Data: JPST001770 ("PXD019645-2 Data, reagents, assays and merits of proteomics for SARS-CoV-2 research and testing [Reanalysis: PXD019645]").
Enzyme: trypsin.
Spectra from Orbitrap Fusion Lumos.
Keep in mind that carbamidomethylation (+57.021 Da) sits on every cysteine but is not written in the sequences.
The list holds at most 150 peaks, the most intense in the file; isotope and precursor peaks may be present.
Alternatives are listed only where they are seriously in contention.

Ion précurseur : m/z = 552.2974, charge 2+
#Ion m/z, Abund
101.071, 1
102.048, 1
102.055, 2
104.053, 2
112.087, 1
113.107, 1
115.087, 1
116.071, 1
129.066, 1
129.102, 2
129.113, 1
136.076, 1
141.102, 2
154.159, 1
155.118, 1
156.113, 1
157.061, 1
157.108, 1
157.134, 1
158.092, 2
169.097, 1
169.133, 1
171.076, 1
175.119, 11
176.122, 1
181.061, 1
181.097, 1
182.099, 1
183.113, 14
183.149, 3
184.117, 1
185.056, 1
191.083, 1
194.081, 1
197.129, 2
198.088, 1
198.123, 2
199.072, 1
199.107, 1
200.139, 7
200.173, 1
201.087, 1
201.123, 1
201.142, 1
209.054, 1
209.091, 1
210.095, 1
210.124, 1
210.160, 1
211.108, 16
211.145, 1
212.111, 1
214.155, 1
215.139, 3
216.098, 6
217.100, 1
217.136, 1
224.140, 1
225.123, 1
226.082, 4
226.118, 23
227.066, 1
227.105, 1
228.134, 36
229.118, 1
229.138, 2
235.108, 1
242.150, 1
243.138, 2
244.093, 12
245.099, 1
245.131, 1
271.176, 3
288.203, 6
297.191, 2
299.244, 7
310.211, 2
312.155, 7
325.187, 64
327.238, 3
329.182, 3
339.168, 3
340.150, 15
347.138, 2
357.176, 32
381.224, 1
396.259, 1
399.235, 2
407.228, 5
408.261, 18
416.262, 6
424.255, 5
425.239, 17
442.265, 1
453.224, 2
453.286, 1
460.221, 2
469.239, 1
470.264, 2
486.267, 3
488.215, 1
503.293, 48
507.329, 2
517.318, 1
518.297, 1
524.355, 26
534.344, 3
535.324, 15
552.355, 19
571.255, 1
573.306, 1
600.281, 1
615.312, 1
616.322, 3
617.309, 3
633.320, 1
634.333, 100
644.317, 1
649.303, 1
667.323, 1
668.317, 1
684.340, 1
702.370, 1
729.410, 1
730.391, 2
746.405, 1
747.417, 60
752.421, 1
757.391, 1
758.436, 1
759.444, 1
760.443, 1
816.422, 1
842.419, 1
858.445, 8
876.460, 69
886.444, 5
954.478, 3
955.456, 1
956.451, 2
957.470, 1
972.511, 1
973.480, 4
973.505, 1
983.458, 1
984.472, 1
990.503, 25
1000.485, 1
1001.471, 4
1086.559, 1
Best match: LNELMSQIR [99%]
Chemical formula: C46H82N14O15S
Monoisotopic mass: 1102.5805 Da
Error: -0.2 ppm
Share of listed intensity explained: 63%
Cleavages seen: 8 of 8
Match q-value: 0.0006
Residues whose order the peaks leave open: none
Peak assignments:
101.071	imm Q
102.055	imm E
104.053	imm M
112.087	imm R-17
129.113	imm R
157.108	y1-18
158.092	y1-17
175.119	y1
176.122	y1 iso1
198.088	internal SQ-18
200.139	a2
210.124	b2-18
211.108	b2-17
212.111	b2-17 iso1
214.155	internal QI-28
216.098	internal SQ
217.100	internal SQ iso1
217.136	internal LM-28
226.082	internal NE-18
228.134	b2
229.138	b2 iso1
242.150	internal QI
244.093	internal NE
245.131	internal LM
271.176	y2-17
288.203	y2
329.182	a3
339.168	b3-18
340.150	b3-17
347.138	internal MSQ
357.176	b3
399.235	y3-17
416.262	y3
442.265	a4
460.221	internal LMSQ
470.264	b4
486.267	y4-17
488.215	internal NELM
503.293	y4
616.322	y5-18
617.309	y5-17
634.333	y5
729.410	y6-18
730.391	y6-17
747.417	y6
858.445	y7-18
876.460	y7
973.480	y8-17
990.503	y8